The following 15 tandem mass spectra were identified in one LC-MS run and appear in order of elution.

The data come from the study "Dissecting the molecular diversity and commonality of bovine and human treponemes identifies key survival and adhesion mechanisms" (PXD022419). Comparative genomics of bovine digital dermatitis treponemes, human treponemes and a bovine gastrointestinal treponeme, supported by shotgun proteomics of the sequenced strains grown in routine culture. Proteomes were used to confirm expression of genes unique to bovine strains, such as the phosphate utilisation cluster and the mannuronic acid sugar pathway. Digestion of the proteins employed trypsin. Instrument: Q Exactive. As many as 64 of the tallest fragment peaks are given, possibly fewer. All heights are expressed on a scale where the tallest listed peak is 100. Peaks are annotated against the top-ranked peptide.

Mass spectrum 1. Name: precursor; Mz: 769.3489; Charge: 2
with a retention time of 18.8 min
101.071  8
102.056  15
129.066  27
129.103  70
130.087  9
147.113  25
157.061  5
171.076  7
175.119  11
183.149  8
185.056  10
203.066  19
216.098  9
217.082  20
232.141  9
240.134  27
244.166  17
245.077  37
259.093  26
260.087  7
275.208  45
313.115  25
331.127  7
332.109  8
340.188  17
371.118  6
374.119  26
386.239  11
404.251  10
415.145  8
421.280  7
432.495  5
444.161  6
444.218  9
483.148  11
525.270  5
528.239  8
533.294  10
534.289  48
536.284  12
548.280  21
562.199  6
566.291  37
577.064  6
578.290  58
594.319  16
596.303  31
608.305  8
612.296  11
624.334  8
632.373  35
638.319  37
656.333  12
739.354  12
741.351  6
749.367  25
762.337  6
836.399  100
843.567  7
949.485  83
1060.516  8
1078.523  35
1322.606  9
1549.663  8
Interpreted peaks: {"y1 +K": 147.113, "y2 +K": 275.208, "y3 +E": 404.251, "y4 +E": 533.294, "y6 +TD": 749.367, "y7 +S": 836.399, "y8 +L": 949.485, "y9 +E": 1078.523, "y11 +DE": 1322.606, "b2 +AG": 129.066, "b3 +S": 216.098, "b4 +D": 331.127, "y1-H2O": 129.103, "y1-NH3": 130.087, "y3-H2O": 386.239, "y9-H2O": 1060.516, "b4-H2O": 313.115, "a2": 101.071, "int(GSD)": 260.087, "int(SDE)": 332.109, "int(DEE)": 374.119, "immonium E": 102.056}
What it could be:
1. AGSDEELSTDEEKK | 0.99
Measured neutral mass: 1536.683 Da; Residues whose order the peaks leave open: A1-G2, T9-D10

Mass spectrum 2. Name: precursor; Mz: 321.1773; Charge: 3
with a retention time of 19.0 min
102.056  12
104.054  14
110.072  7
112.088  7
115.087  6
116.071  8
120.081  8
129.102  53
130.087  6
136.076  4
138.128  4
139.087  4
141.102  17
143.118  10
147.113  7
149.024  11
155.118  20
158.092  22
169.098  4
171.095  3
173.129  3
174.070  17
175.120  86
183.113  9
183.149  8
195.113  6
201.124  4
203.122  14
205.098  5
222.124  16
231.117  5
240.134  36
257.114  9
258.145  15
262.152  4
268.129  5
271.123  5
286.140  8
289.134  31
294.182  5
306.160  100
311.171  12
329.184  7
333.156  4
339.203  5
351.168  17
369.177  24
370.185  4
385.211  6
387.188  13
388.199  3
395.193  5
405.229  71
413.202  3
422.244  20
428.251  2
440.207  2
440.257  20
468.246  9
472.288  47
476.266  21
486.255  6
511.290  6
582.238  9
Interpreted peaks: {"y1 +R": 175.120, "y2 +M": 306.160, "y3 +V": 405.229, "y4 +A": 476.266, "b2 +EK": 258.145, "b3 +E": 387.188, "b4 +V": 486.255, "y1-NH3": 158.092, "y2-NH3": 289.134, "y3-NH3": 388.199, "b2-H2O": 240.134, "b3-H2O": 369.177, "b4-H2O": 468.246, "a1": 102.056, "int(VM-CO)": 203.122, "int(VM)": 231.117, "int(KEVA)": 428.251, "immonium M": 104.054, "immonium R-NH3": 112.088}
What it could be:
1. EKEVAVMR | 0.99
Measured neutral mass: 960.510 Da; Residues whose order the peaks leave open: E1-K2

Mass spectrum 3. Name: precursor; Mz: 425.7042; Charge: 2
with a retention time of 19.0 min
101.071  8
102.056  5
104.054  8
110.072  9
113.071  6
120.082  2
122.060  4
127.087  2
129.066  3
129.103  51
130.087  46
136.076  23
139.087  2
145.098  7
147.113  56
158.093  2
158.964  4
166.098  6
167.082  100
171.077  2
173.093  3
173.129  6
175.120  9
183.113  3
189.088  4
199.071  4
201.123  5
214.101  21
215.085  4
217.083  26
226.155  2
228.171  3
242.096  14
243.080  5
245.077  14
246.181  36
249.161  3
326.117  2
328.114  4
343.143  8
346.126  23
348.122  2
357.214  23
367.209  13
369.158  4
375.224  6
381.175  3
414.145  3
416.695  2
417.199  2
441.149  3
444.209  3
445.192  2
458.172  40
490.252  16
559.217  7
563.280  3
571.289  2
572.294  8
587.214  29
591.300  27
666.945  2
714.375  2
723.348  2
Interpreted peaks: {"y1 +K": 147.113, "y2 +V": 246.181, "y3 +E": 375.224, "y4 +D": 490.252, "y5 +T": 591.300, "y1-H2O": 129.103, "y1-NH3": 130.087, "y2-H2O": 228.171, "y3-H2O": 357.214, "b2-H2O": 242.096, "b2-NH3": 243.080, "b3-H2O": 343.143, "b4-H2O": 458.172, "b5-H2O": 587.214, "a1": 101.071, "precursor-H2O 2+": 416.695, "int(TD-CO)": 189.088, "int(TD-H2O)": 199.071, "int(TD)": 217.083, "int(DE)": 245.077, "int(TDE-H2O)": 328.114, "int(TDE)": 346.126, "int(MTD)": 348.122, "int(TDEV)": 445.192, "immonium E": 102.056, "immonium M": 104.054}
What it could be:
1. QMTDEVK | 0.99
Measured neutral mass: 849.394 Da; Residues whose order the peaks leave open: Q1-M2

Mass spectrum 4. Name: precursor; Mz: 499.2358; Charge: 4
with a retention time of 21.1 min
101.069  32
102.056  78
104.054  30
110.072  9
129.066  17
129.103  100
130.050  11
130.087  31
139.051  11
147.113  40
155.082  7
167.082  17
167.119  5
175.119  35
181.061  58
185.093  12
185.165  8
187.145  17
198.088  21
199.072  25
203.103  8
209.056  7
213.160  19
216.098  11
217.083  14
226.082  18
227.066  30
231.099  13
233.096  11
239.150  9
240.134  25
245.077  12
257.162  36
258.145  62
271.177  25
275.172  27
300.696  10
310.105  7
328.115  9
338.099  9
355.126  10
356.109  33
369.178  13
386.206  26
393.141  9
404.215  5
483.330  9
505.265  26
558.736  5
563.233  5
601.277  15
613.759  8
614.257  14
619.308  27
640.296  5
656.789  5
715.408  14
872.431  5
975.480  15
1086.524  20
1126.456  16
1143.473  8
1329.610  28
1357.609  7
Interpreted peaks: {"y1 +K": 147.113, "y2 +Q": 275.172, "y3 +E": 404.215, "y4 +T": 505.265, "y5 +N": 619.308, "y1-H2O": 129.103, "y1-NH3": 130.087, "y2-H2O": 257.162, "y2-NH3": 258.145, "y3-H2O": 386.206, "b2-H2O": 226.082, "b2-NH3": 227.066, "b3-H2O": 355.126, "b3-NH3": 356.109, "b9-H2O": 1143.473, "b11-H2O": 1357.609, "a2": 216.098, "immonium E": 102.056, "immonium M": 104.054}
What it could be:
1. QDEMEDRKETLNTEQK | 0.90
Measured neutral mass: 1992.914 Da; Residues whose order the peaks leave open: Q1-L11

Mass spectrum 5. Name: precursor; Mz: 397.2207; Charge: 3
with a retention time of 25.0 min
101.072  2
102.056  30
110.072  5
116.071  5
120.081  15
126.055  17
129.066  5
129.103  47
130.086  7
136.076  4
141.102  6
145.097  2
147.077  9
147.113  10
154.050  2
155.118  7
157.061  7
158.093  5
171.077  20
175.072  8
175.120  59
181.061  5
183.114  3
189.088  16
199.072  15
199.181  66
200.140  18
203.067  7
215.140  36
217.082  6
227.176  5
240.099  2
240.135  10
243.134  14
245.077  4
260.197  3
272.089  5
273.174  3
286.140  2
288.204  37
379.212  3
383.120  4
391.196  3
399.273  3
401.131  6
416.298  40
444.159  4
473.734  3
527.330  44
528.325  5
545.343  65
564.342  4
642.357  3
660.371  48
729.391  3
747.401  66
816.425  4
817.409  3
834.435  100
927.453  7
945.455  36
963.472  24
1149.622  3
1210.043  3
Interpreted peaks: {"y1 +R": 175.120, "y2 +I": 288.204, "y3 +K": 416.298, "y4 +E": 545.343, "y4 2+": 273.174, "y5 +D": 660.371, "y6 +S": 747.401, "y7 +S": 834.435, "y8 +E": 963.472, "b2 +LL": 227.176, "y1-NH3": 158.093, "y3-NH3": 399.273, "y3-NH3 2+": 200.140, "y4-H2O": 527.330, "y5-H2O": 642.357, "y6-H2O": 729.391, "y7-H2O": 816.425, "y7-NH3": 817.409, "a2": 199.181, "int(SS-CO)": 147.077, "int(SS-H2O)": 157.061, "int(SS)": 175.072, "int(ES-CO)": 189.088, "int(ES-H2O)": 199.072, "int(SD)": 203.067, "int(LE-CO)": 215.140, "int(ES)": 217.082, "int(LE)": 243.134, "int(DE)": 245.077, "immonium E": 102.056}
What it could be:
1. LLESSDEKIR | 0.99
Measured neutral mass: 1188.640 Da; Residues whose order the peaks leave open: none

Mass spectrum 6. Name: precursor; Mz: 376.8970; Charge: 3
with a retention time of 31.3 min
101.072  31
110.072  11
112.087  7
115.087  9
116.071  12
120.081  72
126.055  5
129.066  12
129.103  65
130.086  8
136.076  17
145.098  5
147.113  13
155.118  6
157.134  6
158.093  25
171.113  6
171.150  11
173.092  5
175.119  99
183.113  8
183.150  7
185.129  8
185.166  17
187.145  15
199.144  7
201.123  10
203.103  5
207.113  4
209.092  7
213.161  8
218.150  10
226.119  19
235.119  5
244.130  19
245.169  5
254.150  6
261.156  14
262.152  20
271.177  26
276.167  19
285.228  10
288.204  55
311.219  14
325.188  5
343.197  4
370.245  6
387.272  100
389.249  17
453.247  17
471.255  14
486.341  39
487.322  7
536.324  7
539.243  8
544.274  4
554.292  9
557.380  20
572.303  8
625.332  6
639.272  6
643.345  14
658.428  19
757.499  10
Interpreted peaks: {"y1 +R": 175.119, "y2 +L": 288.204, "y3 +V": 387.272, "y4 +V": 486.341, "y5 +A": 557.380, "y6 +T": 658.428, "y7 +V": 757.499, "y10 2+ +ADK": 536.324, "b2 +GA": 129.066, "b5 +DKV": 471.255, "b6 +T": 572.303, "b7 +A": 643.345, "y1-NH3": 158.093, "y2-NH3": 271.177, "y3-NH3": 370.245, "b5-H2O": 453.247, "b6-H2O": 554.292, "b7-H2O": 625.332, "a2": 101.072, "int(TA-CO)": 145.098, "int(AV)": 171.113, "int(VV-CO)": 171.150, "int(TA)": 173.092, "int(VT-H2O)": 183.113, "int(VL-CO)": 185.166, "int(VV)": 199.144, "int(VT)": 201.123, "int(VL)": 213.161, "int(DK)": 244.130, "int(DKV)": 343.197, "immonium R-NH3": 112.087}
What it could be:
1. GADKVTAVVLR | 0.99
Measured neutral mass: 1127.669 Da; Residues whose order the peaks leave open: D3-K4

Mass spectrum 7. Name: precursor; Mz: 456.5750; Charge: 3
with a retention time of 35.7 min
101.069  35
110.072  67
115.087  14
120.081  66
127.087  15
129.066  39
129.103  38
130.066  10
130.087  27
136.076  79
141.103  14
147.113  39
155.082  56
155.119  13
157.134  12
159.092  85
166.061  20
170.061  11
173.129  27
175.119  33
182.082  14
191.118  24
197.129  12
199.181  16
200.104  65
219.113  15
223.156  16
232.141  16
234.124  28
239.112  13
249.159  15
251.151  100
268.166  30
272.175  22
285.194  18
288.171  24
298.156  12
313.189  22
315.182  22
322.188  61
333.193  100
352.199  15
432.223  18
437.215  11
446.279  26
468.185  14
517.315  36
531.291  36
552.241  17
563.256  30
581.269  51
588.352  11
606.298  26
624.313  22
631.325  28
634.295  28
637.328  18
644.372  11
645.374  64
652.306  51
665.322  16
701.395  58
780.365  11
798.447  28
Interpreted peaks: {"y1 +K": 147.113, "y2 +W": 333.193, "y3 +L": 446.279, "y4 +A": 517.315, "y5 +A": 588.352, "y6 +G": 645.374, "b2 +LH": 251.151, "b3 +T": 352.199, "b6 +GGD": 581.269, "b7 +A": 652.306, "b9 +AG": 780.365, "y1-H2O": 129.103, "y1-NH3": 130.087, "y2-H2O": 315.182, "b6-H2O": 563.256, "b7-H2O": 634.295, "a2": 223.156, "a7": 624.313, "int(AAG)": 200.104, "int(GAAL)": 313.189, "immonium H": 110.072, "immonium W": 159.092}
What it could be:
1. LHTGGDAAGAALWK | 0.99
Measured neutral mass: 1366.703 Da; Residues whose order the peaks leave open: L1-H2, G4-D6
Another precursor seems to contribute: LPGIVAEGR (2+), giving y1 175.119, y2 232.141, b3 268.166, y4 432.223, y5 531.291, y6 644.372, y7 701.395, y8 798.447

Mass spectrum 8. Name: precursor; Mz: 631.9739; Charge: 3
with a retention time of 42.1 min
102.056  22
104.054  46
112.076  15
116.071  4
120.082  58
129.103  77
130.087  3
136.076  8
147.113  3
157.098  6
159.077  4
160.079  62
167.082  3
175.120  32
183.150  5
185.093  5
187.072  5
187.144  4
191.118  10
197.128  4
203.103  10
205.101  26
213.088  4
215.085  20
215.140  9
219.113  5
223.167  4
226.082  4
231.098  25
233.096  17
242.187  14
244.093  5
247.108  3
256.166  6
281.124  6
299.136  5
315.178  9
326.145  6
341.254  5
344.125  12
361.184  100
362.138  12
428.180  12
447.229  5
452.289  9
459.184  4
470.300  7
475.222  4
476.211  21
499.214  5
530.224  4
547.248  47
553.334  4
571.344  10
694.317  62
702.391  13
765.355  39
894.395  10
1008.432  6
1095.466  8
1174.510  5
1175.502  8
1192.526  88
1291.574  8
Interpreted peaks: {"y1 +R": 175.120, "y3 +GE": 361.184, "y4 +D": 476.211, "y5 +A": 547.248, "y6 +F": 694.317, "y7 +A": 765.355, "y8 +E": 894.395, "y9 +N": 1008.432, "y10 +S": 1095.466, "y11 +P": 1192.526, "b2 +MT": 233.096, "b3 +E": 362.138, "b4 +I": 475.222, "b6 +KV": 702.391, "y4-NH3": 459.184, "y5-NH3": 530.224, "y11-H2O": 1174.510, "y11-NH3": 1175.502, "b2-H2O": 215.085, "b3-H2O": 344.125, "a2": 205.101, "a4": 447.229, "int(PS-CO)": 157.098, "int(AD-CO)": 159.077, "int(PS-H2O)": 167.082, "int(PS)": 185.093, "int(AD)": 187.072, "int(AF-CO)": 191.118, "int(VP)": 197.128, "int(TE-CO)": 203.103, "int(TE-H2O)": 213.088, "int(AF)": 219.113, "int(NE-H2O)": 226.082, "int(TE)": 231.098, "int(IK)": 242.187, "int(NE)": 244.093, "int(PSN-H2O)": 281.124, "int(PSN)": 299.136, "int(IKV)": 341.254, "int(PSNE)": 428.180, "int(EIKV)": 470.300, "int(PSNEA)": 499.214, "immonium E": 102.056, "immonium M": 104.054, "immonium F": 120.082}
What it could be:
1. MTEIKVPSNEAFADGER | 0.99
Measured neutral mass: 1892.900 Da; Residues whose order the peaks leave open: M1-T2, K5-V6, G15-E16

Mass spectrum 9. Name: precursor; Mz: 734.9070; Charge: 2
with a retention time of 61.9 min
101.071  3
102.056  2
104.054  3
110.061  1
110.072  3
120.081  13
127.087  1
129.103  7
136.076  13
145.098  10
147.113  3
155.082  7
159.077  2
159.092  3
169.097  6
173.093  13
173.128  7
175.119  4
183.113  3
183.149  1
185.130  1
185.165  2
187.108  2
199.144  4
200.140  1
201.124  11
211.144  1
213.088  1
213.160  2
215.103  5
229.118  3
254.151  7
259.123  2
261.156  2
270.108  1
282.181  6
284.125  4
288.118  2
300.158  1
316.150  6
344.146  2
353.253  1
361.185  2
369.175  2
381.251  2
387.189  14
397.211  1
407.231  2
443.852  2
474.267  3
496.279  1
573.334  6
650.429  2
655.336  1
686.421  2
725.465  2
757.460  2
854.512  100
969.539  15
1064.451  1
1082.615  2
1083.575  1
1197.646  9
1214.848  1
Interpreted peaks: {"y3 +RGE": 361.185, "y4 +L": 474.267, "y5 +V": 573.334, "y6 +L": 686.421, "y7 +A": 757.460, "y8 +P": 854.512, "y9 +D": 969.539, "y10 +I": 1082.615, "y11 +D": 1197.646, "b2 +AT": 173.093, "b4 +VD": 387.189, "b2-H2O": 155.082, "b3-H2O": 254.151, "b4-H2O": 369.175, "a2": 145.098, "int(PA)": 169.097, "int(TV-CO)": 173.128, "int(TV-H2O)": 183.113, "int(AL)": 185.130, "int(LV-CO)": 185.165, "int(VD-CO)": 187.108, "int(TV)": 201.124, "int(DP)": 213.088, "int(LV)": 213.160, "int(VD)": 215.103, "int(DI)": 229.118, "int(PAL)": 282.181, "int(DPA)": 284.125, "int(TVD)": 316.150, "int(DID)": 344.146, "int(PALV)": 381.251, "int(IDPA)": 397.211, "immonium E": 102.056}
What it could be:
1. ATVDIDPALVLRGE | 0.99
Measured neutral mass: 1467.799 Da; Residues whose order the peaks leave open: A1-T2, R12-E14

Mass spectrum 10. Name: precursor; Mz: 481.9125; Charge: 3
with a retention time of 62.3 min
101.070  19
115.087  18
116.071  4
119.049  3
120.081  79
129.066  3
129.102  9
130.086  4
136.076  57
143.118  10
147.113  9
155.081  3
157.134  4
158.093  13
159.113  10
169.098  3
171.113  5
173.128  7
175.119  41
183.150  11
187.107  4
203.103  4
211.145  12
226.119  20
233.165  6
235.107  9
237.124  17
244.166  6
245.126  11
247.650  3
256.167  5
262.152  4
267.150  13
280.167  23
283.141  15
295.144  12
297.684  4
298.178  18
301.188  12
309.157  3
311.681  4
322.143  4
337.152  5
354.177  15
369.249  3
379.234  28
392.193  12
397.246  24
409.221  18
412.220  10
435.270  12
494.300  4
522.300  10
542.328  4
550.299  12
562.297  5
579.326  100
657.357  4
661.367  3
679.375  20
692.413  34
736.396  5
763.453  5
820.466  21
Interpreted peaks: {"y1 +K": 147.113, "y2 +P": 244.166, "y3 +G": 301.188, "y5 +LQ": 542.328, "y6 +D": 657.357, "b2 +FF": 295.144, "y1-H2O": 129.102, "y1-NH3": 130.086, "y4-NH3": 412.220, "a2": 267.150, "int(QGP)": 283.141, "immonium Q": 101.070, "immonium F": 120.081, "immonium Y": 136.076}
What it could be:
1. FFLTDYDLQGPK | 0.99
Measured neutral mass: 1442.716 Da; Residues whose order the peaks leave open: L3-Y6, L8-Q9

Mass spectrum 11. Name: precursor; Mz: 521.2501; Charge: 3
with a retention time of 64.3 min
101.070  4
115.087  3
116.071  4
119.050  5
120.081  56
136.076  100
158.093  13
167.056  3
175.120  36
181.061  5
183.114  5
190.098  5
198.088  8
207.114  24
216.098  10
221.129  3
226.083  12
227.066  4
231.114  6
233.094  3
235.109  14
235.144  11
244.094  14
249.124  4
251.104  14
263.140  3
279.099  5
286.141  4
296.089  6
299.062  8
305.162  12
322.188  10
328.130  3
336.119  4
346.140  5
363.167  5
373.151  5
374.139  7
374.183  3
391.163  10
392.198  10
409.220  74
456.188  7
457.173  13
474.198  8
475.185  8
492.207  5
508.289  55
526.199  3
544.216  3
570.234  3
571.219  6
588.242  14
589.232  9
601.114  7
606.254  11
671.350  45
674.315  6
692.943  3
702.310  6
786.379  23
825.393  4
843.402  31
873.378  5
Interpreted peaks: {"y1 +R": 175.120, "y2 +F": 322.188, "y3 +S": 409.220, "y4 +V": 508.289, "y5 +Y": 671.350, "y6 +D": 786.379, "y7 +G": 843.402, "b2 +QD": 244.094, "b3 +F": 391.163, "b4 +T": 492.207, "b5 +N": 606.254, "y1-NH3": 158.093, "y2-NH3": 305.162, "y3-NH3": 392.198, "y7-H2O": 825.393, "b2-H2O": 226.083, "b2-NH3": 227.066, "b3-H2O": 373.151, "b3-NH3": 374.139, "b4-H2O": 474.198, "b4-NH3": 475.185, "b5-H2O": 588.242, "b5-NH3": 589.232, "b6-NH3": 702.310, "b8-H2O": 873.378, "a1": 101.070, "a2": 216.098, "a3": 363.167, "int(SF-CO)": 207.114, "int(FT-CO)": 221.129, "int(FT-H2O)": 231.114, "int(SF)": 235.109, "int(YV-CO)": 235.144, "int(FT)": 249.124, "int(DY-CO)": 251.104, "int(YV)": 263.140, "int(DY)": 279.099, "int(LGD)": 286.141, "int(GDY)": 336.119, "immonium F": 120.081, "immonium Y": 136.076}
What it could be:
1. QDFTNLGDYVSFR | 0.99
Measured neutral mass: 1560.728 Da; Residues whose order the peaks leave open: Q1-D2

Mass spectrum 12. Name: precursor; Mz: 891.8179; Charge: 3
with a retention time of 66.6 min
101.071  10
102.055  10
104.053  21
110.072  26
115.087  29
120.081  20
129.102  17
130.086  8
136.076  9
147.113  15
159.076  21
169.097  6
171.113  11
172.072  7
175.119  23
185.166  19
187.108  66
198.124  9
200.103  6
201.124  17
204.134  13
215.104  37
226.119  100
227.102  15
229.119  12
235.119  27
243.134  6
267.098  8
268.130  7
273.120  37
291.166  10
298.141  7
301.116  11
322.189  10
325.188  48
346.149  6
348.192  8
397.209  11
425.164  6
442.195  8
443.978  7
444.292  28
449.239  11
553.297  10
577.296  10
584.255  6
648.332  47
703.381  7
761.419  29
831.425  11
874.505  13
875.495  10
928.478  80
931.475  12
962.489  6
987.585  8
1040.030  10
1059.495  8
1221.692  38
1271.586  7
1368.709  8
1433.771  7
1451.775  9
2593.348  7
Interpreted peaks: {"y1 +K": 147.113, "y2 +G": 204.134, "y3 +S": 291.166, "y4 +G": 348.192, "y5 +T": 449.239, "y7 +GA": 577.296, "y8 +A": 648.332, "y9 +I": 761.419, "y10 +L": 874.505, "y11 +L": 987.585, "y13 +PH": 1221.692, "y18 2+": 875.495, "b2 +DV": 215.104, "y1-H2O": 129.102, "y1-NH3": 130.086, "y15-NH3": 1433.771, "b3-H2O": 298.141, "a2": 187.108, "int(AGA)": 200.103, "int(TGN)": 273.120, "int(PQV)": 325.188, "int(PQVLD)": 553.297, "immonium Q": 101.071, "immonium H": 110.072}
What it could be:
1. DVTGNPQVLDLAQTPHLLIAGATGSGK | 0.99
Measured neutral mass: 2672.432 Da; Residues whose order the peaks leave open: D1-V2, T3-L9, D10-T14, P15-H16, G21-A22

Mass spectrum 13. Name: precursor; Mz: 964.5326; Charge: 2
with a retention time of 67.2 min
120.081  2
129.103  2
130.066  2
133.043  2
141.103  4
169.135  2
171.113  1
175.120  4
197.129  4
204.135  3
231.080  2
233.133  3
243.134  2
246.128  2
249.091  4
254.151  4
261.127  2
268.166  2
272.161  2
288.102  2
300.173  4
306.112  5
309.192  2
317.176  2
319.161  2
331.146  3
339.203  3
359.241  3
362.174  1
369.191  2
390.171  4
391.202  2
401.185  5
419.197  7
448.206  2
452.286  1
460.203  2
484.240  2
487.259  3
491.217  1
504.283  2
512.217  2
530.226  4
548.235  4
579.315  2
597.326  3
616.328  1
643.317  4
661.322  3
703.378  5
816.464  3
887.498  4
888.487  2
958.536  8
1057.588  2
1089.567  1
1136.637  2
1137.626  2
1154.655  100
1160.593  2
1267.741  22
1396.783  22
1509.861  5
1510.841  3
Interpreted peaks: {"y1 +R": 175.120, "y3 +IA": 359.241, "y7": 703.378, "y8 +L": 816.464, "y9 +A": 887.498, "y10 +A": 958.536, "y11 +V": 1057.588, "y12 +P": 1154.655, "y13 +L": 1267.741, "y14 +E": 1396.783, "y15 +I": 1509.861, "b2 +IG": 171.113, "b3 +T": 272.161, "b4 +M(ox)": 419.197, "b6 +IE": 661.322, "y12-H2O": 1136.637, "y12-NH3": 1137.626, "b3-H2O": 254.151, "b4-H2O": 401.185, "b6-CH4SO": 597.326, "b6-H2O": 643.317, "a4": 391.202, "int(PV-CO)": 169.135, "int(PV)": 197.129, "int(TM(ox)-H2O)": 231.080, "int(M(ox)I-CO)": 233.133, "int(IE)": 243.134, "int(TM(ox))": 249.091, "int(M(ox)I)": 261.127, "int(PVA)": 268.166, "int(GTM(ox)-H2O)": 288.102, "int(GTM(ox))": 306.112, "int(PVAA)": 339.203, "int(TM(ox)I)": 362.174, "int(M(ox)IE)": 390.171, "int(PVAAL)": 452.286, "int(TM(ox)IE)": 491.217}
What it could be:
1. IGTM(ox)IELPVAALSAGEIAR | 0.99
Measured neutral mass: 1927.051 Da; Residues whose order the peaks leave open: I1-G2, S13-E16, I17-A18

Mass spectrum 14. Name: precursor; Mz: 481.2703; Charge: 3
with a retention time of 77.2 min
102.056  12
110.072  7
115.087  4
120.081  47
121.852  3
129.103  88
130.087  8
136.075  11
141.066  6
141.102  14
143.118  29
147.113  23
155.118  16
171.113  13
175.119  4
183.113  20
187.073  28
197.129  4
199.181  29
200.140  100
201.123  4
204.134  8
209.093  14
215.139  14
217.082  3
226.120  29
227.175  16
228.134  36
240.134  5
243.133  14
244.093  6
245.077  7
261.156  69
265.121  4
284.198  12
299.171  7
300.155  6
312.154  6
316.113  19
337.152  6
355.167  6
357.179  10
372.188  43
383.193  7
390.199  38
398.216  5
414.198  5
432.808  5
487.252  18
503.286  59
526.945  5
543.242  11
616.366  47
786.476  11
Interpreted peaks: {"y1 +K": 147.113, "y2 +N": 261.156, "y3 +E": 390.199, "y4 +L": 503.286, "y5 +L": 616.366, "y7 +GI": 786.476, "b2 +NI": 228.134, "b3 +A": 299.171, "b4 +D": 414.198, "b5 +E": 543.242, "y1-H2O": 129.103, "y1-NH3": 130.087, "y3-H2O": 372.188, "a2": 200.140, "int(IG-CO)": 143.118, "int(IG)": 171.113, "int(AD)": 187.073, "int(IL-CO)": 199.181, "int(EI-CO)": 215.139, "int(DE-CO)": 217.082, "int(IL)": 227.175, "int(EI)": 243.133, "int(EN)": 244.093, "int(DE)": 245.077, "int(IGI)": 284.198, "int(IAD)": 300.155, "int(ADE)": 316.113, "int(LEN)": 357.179, "immonium E": 102.056}
What it could be:
1. NIADEIGILLENK | 0.99
Measured neutral mass: 1440.789 Da; Residues whose order the peaks leave open: N1-I2, G7-I8

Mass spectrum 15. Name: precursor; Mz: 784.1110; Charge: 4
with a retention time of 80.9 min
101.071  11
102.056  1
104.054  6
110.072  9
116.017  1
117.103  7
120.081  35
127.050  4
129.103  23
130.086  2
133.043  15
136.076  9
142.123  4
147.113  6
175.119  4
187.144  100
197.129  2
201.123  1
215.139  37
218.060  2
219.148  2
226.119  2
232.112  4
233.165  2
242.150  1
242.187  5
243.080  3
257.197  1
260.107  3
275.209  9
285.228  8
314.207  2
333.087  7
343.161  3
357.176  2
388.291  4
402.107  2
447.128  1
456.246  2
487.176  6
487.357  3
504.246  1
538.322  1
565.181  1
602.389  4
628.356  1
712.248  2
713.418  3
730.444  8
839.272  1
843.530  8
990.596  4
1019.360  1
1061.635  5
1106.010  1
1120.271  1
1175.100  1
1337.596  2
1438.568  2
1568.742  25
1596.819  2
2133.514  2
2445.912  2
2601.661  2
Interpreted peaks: {"y1 +K": 147.113, "y2 +K": 275.209, "y3 +L": 388.291, "y4 +V": 487.357, "y5 +D": 602.389, "y6 +Q": 730.444, "y7 +I": 843.530, "y8 +F": 990.596, "y9 +A": 1061.635, "y18 2+": 1106.010, "b2 +TI": 215.139, "b3 +V": 314.207, "y1-H2O": 129.103, "y1-NH3": 130.086, "y2-H2O": 257.197, "y6-NH3": 713.418, "b2-H2O": 197.129, "a2": 187.144, "int(C(cam)G)": 218.060, "int(VC(cam)-CO)": 232.112, "int(IQ)": 242.150, "int(LK)": 242.187, "int(VC(cam))": 260.107, "int(C(cam)GD)": 333.087, "int(QDV)": 343.161, "int(IQD)": 357.176, "int(C(cam)GDN)": 447.128, "int(IQDV)": 456.246, "int(FIQD)": 504.246, "immonium Q": 101.071, "immonium E": 102.056, "immonium M": 104.054, "immonium H": 110.072, "immonium F": 120.081, "immonium C(cam)": 133.043, "immonium Y": 136.076}
What it could be:
1. TIVC(cam)GDNYFNDHTDEC(cam)MAFIQDVLKK | 0.90
Measured neutral mass: 3132.415 Da; Residues whose order the peaks leave open: T1-I2, C4-Y8, F9-M17